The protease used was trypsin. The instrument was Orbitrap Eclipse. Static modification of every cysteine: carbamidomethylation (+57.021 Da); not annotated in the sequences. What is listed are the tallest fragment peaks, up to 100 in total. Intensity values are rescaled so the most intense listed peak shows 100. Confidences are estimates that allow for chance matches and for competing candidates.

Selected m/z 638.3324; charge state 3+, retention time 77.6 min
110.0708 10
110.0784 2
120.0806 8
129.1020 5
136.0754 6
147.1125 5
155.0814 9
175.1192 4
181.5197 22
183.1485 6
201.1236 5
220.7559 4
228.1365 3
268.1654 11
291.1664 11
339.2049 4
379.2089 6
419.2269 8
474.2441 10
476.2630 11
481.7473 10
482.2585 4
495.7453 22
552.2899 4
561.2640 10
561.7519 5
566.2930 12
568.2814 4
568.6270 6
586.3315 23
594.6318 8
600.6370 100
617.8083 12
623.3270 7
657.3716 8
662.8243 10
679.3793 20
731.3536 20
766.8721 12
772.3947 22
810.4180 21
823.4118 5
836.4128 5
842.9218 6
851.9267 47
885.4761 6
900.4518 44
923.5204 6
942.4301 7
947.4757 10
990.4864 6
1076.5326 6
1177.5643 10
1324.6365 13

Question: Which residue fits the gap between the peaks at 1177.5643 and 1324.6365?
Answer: The difference is 147.0722, which corresponds to phenylalanine (F), residue mass 147.0684.

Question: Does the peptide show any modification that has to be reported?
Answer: No, there is none to report.

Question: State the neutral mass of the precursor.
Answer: Computed: 1911.975 Da. Method: (m/z − 1.00728) × 3.

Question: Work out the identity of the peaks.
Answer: 147.1125 y1 +K | 291.1664 y3 +GS | 419.2269 y4 +Q | 566.2930 y5 +F | 679.3793 y6 +L | 810.4180 y7 +M | 947.4757 y8 +H | 474.2441 y8++ | 1076.5326 y9 +E | 1177.5643 y10 +T | 1324.6365 y11 +F | 662.8243 y11++ | 731.3536 y12++ +H | 766.8721 y13++ +A | 823.4118 y14++ +L | 851.9267 y15++ +G | 568.2814 y15+++ | 900.4518 y16++ +P | 600.6370 y16+++ | 268.1654 b3 +IPG | 552.2899 b10++ | 617.8083 b11++ +M | 129.1020 y1-H2O | 842.9218 y15-H2O++ | 183.1485 a2 | 155.0814 internal PG | 339.2049 internal PGLA | 379.2089 internal GLAH | 476.2630 internal PGLAH | 110.0708 immonium H | 120.0806 immonium F

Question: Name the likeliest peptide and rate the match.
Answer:
1) IPGLAHFTEHMLFQGSK (prob. 0.99)